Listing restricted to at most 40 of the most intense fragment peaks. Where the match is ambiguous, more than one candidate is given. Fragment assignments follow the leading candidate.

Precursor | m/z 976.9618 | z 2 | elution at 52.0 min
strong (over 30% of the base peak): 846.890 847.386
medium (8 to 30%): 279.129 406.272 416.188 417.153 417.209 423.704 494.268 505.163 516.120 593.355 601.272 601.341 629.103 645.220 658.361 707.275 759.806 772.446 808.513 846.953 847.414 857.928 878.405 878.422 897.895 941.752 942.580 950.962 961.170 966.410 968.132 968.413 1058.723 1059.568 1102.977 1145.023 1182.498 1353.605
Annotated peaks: 966.410 [y8+] | 1182.498 [y10+] | 846.890 [y16++] | 601.341 [b6+] | 658.361 [b7+] | 847.386 [y16++ isotope]
Proposed peptides:
1. FLPGSVGITDPC(cam)ESGNFR, 85%
PTMs: carbamidomethylation on C12 | Elemental formula: C85H129N23O28S | Monoisotopic mass: 1951.9098 Da | Share of listed intensity explained: 35% | Protein match: Interleukin enhancer-binding factor 2 (ILF2, Q12905) | Residues: 280-297 | Organism: Homo sapiens | Measured neutral mass: 1951.909 Da

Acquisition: This one is from Homo sapiens. Sample conditions: strain: FreeStyle 293-F; material: cells; treatment: biotinylated GCGR antagonist; dose: 1 µM; time: 10 min. Protease used: trypsin.